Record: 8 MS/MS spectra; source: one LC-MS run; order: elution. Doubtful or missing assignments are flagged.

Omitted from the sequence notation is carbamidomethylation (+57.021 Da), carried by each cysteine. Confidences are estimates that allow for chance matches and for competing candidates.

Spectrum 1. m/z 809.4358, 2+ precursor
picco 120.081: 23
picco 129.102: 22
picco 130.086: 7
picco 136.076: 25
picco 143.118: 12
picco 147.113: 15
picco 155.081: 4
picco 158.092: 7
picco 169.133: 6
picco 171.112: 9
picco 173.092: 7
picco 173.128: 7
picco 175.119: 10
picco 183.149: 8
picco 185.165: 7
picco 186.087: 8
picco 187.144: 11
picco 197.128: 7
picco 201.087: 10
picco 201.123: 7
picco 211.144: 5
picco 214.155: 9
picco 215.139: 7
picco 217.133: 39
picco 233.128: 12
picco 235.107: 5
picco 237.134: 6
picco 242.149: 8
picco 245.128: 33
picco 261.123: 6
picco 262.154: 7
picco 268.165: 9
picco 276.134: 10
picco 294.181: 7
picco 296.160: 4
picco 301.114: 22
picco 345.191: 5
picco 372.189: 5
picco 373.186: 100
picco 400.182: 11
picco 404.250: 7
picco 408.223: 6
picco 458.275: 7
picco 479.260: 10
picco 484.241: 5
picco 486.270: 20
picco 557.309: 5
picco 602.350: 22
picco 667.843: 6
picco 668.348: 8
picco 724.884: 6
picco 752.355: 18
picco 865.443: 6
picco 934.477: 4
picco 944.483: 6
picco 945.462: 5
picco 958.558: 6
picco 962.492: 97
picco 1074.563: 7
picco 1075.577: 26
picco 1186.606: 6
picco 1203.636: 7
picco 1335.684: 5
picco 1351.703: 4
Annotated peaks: -
Peptide: unassigned
Precursor neutral mass: 1616.857 Da

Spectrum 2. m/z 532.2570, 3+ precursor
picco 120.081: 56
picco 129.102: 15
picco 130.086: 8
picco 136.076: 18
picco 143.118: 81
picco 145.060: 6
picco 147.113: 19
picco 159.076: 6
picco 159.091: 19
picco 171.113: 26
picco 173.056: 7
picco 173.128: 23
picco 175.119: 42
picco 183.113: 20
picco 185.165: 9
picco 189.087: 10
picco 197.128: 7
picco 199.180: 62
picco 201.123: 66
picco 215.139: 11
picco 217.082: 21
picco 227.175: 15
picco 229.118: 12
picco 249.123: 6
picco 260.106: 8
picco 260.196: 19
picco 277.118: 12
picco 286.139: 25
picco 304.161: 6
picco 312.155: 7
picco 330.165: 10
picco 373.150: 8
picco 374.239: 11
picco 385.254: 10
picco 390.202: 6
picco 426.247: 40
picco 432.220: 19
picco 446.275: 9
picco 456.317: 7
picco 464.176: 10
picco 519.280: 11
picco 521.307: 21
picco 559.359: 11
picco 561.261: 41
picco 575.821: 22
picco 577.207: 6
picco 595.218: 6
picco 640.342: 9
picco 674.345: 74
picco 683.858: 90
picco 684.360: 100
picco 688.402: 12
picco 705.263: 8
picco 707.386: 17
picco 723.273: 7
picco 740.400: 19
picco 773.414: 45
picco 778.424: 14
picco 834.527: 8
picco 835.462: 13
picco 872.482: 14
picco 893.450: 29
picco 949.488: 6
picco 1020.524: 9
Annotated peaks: 175.119 (y1), 304.161 (y2), 432.220 (y3), 561.261 (y4), 674.345 (y5), 773.414 (y6), 872.482 (y7), 173.056 (b2), 464.176 (b5), 595.218 (b6), 723.273 (b7), 577.207 (b6-H2O), 705.263 (b7-H2O), 145.060 (a2), 120.081 (imm(F))
Peptide: DGSGFMQVVLEQER
Match probability: 99%
Mods: none
Elemental formula: C67H107N19O24S
Species: Coprothermobacter proteolyticus
Precursor neutral mass: 1593.749 Da

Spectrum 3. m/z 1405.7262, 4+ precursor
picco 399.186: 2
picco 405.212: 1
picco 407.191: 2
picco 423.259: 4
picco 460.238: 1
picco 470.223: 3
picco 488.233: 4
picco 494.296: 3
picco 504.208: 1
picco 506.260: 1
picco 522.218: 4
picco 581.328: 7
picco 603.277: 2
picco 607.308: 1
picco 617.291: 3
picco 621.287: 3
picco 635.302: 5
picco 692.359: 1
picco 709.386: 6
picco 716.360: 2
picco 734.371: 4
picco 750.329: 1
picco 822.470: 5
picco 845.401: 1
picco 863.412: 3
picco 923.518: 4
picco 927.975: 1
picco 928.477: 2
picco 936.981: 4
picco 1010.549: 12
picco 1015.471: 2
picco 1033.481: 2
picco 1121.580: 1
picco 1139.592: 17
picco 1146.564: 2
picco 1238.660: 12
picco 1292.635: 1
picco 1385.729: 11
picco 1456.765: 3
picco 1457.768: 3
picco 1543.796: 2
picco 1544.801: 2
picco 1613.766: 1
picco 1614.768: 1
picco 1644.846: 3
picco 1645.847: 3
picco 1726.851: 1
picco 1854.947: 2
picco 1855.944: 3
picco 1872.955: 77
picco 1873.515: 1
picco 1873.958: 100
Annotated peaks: -
Peptide: not identified
Precursor neutral mass: 5618.876 Da

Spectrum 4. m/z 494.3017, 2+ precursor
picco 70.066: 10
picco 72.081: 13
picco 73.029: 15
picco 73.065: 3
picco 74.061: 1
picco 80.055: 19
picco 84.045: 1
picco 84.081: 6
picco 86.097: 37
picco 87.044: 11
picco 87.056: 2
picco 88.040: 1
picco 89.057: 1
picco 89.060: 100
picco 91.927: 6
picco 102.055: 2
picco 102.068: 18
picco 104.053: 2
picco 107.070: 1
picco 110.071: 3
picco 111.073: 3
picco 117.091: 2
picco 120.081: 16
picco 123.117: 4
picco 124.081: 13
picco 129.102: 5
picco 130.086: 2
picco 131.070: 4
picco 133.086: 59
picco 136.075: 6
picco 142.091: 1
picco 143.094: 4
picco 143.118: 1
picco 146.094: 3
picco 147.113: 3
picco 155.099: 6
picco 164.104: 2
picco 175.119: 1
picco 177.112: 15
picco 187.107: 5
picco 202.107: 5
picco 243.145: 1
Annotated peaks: -
Peptide: unidentified
Precursor neutral mass: 986.589 Da

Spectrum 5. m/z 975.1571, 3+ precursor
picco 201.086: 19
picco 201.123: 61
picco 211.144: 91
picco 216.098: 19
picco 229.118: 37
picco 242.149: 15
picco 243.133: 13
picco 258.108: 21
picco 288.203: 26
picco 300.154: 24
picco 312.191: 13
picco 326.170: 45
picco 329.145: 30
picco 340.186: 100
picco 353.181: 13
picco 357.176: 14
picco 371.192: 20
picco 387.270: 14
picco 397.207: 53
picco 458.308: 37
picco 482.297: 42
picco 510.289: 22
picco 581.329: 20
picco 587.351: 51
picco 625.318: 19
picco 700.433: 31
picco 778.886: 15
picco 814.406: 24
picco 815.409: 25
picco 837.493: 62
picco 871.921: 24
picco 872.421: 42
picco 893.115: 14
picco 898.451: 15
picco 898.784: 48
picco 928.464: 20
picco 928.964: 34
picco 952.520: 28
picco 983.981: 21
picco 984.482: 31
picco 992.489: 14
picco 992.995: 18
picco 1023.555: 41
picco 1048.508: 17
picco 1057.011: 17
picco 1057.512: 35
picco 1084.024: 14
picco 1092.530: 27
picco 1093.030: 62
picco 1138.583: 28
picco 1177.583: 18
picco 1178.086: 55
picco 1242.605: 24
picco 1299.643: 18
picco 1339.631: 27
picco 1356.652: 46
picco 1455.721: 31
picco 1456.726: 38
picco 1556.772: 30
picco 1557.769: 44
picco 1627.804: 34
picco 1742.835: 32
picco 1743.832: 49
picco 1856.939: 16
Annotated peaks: -
Peptide: no reliable match
Precursor neutral mass: 2922.449 Da

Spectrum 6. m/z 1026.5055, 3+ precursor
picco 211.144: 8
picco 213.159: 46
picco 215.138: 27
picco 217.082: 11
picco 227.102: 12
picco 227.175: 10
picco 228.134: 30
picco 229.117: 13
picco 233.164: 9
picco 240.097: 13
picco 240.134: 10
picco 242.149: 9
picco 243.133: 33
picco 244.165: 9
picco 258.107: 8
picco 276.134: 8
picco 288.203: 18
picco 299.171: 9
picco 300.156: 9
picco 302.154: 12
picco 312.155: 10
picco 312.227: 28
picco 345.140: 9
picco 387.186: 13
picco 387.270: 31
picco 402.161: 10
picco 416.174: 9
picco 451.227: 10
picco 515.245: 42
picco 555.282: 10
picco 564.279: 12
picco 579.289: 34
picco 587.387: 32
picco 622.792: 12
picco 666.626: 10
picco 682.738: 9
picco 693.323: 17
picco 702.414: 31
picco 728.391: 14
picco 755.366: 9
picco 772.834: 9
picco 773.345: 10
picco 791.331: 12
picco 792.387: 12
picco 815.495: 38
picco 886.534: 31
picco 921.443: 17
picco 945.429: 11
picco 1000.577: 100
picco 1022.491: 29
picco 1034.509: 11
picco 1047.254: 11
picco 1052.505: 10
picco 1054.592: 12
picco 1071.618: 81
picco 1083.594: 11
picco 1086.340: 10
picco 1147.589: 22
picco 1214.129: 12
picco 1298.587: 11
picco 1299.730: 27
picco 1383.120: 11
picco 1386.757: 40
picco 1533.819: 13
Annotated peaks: 288.203 (y2), 387.270 (y3), 587.387 (y5), 702.414 (y6), 815.495 (y7), 886.534 (y8), 1000.577 (y9), 1071.618 (y10), 1299.730 (y12), 1386.757 (y13), 1533.819 (y14), 387.186 (b4), 515.245 (b5), 1054.592 (y10-NH3), 240.134 (b3-H2O), 213.159 (int(IV)), 217.082 (int(SE)), 229.117 (int(DI)), 240.097 (int(EQ-H2O)), 258.107 (int(EQ)), 299.171 (int(IAN)), 300.156 (int(EAV)), 345.140 (int(EQS)), 402.161 (int(TDNA)), 416.174 (int(SAEQ))
Peptide: VSAEQSEAVNQTDNAFSDIANAIDSIVLR
Match probability: 90%
Mods: none
Elemental formula: C129H209N37O50
Species: Acetivibrio thermocellus
Precursor neutral mass: 3076.495 Da

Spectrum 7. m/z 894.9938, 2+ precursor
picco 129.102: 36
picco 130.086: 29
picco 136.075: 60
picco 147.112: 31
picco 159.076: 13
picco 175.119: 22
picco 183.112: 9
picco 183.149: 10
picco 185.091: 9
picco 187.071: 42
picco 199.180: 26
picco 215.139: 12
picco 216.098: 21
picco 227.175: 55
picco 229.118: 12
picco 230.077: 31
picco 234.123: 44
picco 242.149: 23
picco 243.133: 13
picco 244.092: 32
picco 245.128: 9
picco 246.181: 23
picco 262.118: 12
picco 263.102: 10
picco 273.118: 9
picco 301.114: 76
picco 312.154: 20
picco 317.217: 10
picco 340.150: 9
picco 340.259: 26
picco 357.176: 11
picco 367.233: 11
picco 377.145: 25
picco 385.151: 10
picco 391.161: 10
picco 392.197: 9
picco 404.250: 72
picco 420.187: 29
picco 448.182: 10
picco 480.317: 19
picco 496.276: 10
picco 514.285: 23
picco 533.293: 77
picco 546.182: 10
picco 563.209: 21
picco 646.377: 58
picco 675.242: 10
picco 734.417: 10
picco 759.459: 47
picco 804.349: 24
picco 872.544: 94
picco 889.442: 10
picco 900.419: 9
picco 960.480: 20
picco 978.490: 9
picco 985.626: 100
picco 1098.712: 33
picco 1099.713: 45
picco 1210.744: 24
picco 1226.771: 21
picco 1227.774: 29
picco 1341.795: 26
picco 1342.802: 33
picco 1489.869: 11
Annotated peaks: 147.112 (y1), 246.181 (y2), 317.217 (y3), 404.250 (y4), 533.293 (y5), 646.377 (y6), 759.459 (y7), 872.544 (y8), 985.626 (y9), 1098.712 (y10), 1226.771 (y11), 1341.795 (y12), 187.071 (b2), 301.114 (b3), 448.182 (b4), 563.209 (b5), 804.349 (b7), 129.102 (y1-H2O), 130.086 (y1-NH3), 546.182 (b5-NH3), 159.076 (a2), 273.118 (a3), 420.187 (a4), 199.180 (int(LI-CO)), 215.139 (int(IE-CO)), 216.098 (int(DQ-CO)), 227.175 (int(LI)), 230.077 (int(DN)), 234.123 (int(NF-CO)), 242.149 (int(QL)), 243.133 (int(IE)), 244.092 (int(DQ)), 262.118 (int(NF)), 263.102 (int(FD)), 340.259 (int(LIL)), 357.176 (int(DQL)), 377.145 (int(DNF)), 391.161 (int(FDQ)), 1227.774 (y11 13C), 1342.802 (y12 13C)
Peptide: ADNFDQLILLIESAVK
Match probability: 99%
Mods: none
Elemental formula: C81H133N19O26
Species: Acetivibrio thermocellus
Precursor neutral mass: 1787.973 Da

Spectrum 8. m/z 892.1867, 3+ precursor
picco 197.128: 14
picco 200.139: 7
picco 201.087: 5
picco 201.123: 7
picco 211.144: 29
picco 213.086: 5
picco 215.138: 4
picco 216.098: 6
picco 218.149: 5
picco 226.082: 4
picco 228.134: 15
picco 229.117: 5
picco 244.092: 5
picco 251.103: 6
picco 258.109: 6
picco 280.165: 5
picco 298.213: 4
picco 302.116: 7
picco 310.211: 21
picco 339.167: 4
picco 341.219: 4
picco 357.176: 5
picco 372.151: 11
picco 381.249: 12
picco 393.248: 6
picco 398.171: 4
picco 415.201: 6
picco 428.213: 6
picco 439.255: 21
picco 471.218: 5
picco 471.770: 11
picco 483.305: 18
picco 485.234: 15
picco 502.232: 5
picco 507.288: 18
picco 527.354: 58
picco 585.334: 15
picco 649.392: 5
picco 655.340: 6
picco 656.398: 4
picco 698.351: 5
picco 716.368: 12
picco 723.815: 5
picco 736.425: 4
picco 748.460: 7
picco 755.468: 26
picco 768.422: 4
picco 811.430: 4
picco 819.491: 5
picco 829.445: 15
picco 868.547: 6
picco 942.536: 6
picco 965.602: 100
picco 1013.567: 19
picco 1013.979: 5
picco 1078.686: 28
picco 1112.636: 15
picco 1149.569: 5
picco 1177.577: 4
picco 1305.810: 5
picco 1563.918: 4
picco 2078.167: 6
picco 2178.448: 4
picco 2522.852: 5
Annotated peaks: 218.149 (y2), 527.354 (y5), 656.398 (y6), 755.468 (y7), 868.547 (y8), 965.602 (y9), 483.305 (y9++), 1078.686 (y10), 1305.810 (y12), 302.116 (b3), 415.201 (b4), 502.232 (b5), 716.368 (b7), 829.445 (b8), 942.536 (b9), 1013.567 (b10), 1112.636 (b11), 200.139 (y2-H2O), 201.123 (y2-NH3), 698.351 (b7-H2O), 811.430 (b8-H2O), 197.128 (int(TL-H2O)), 201.087 (int(AE)), 211.144 (int(LP)), 215.138 (int(TL)), 216.098 (int(EN-CO)), 226.082 (int(EN-H2O)), 228.134 (int(NI)), 229.117 (int(VE)), 244.092 (int(EN)), 258.109 (int(GAE)), 298.213 (int(ILA)), 310.211 (int(PIV)), 339.167 (int(ENI-H2O)), 341.219 (int(NIL)), 357.176 (int(ENI)), 372.151 (int(GAEN)), 381.249 (int(PLVA)), 428.213 (int(AENI)), 439.255 (int(PIVE)), 649.392 (int(PIVEPL))
Peptide: GPM(ox)LSTLILAVGAENILPIVEPLVAK
Match probability: 99%
Mods: oxidation on M3
Elemental formula: C123H212N28O35S
Species: Acetivibrio thermocellus
Precursor neutral mass: 2673.538 Da

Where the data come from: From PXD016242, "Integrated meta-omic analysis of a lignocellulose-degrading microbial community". Sample conditions: organism: SEM1b microbial consortium (Ruminiclostridium thermocellum, Coprothermobacter proteolyticus, Methanothermobacter thermautotrophicus and others); material: cells from culture; medium: spruce cellulose medium; time: 18 h. Proteins were proteolysed with trypsin. MS/MS on Q Exactive, fragmentation by HCD.